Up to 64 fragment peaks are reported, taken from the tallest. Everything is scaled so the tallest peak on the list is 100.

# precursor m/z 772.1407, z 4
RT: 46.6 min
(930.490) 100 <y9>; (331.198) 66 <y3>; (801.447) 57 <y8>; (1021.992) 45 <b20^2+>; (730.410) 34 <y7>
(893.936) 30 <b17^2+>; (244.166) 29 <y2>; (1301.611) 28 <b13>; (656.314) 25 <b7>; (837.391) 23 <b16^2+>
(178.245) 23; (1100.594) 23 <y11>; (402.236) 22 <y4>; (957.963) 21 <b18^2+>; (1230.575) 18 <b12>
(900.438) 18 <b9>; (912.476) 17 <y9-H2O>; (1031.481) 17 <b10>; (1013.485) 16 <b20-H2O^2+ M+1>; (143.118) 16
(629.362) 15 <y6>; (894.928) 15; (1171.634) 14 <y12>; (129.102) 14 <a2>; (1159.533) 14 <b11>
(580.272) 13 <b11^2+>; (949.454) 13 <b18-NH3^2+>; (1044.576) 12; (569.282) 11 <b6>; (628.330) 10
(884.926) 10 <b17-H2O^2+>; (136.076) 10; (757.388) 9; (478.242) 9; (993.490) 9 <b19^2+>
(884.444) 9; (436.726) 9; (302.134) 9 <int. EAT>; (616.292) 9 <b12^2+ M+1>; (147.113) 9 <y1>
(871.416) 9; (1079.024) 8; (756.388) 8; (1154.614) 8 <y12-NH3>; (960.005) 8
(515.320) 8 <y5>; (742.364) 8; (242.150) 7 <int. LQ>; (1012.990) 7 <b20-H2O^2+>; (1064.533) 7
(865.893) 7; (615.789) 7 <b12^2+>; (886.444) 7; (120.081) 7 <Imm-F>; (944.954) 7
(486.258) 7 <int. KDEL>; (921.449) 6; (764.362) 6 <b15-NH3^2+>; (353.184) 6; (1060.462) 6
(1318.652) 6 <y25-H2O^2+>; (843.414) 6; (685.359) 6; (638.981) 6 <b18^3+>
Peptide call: VGGAFHSPFMQAAKDELQAGIEATNIASPK
Probability correct: 99%
Close rivals: none
Mods: none; Chemical formula: C136H213N37O43S; Calculated monoisotopic mass: 3084.5339 Da; Error: -0.1 ppm; Explained intensity: 78%; Backbone bonds with an ion: 21 of 29; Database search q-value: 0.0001; Protein's organism: Prevotella intermedia; Observed mass: 3084.534 Da; Residues the ladder does not order: V1-H6, P8-F9, K14-E16

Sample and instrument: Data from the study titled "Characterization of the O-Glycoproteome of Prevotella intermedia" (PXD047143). The analysed material came from Prevotella intermedia ATCC 25611 = DSM 20706. Experimental condition: strain: ATCC 25611. The peptides result from digestion with trypsin. Spectra were acquired on Orbitrap Fusion Lumos.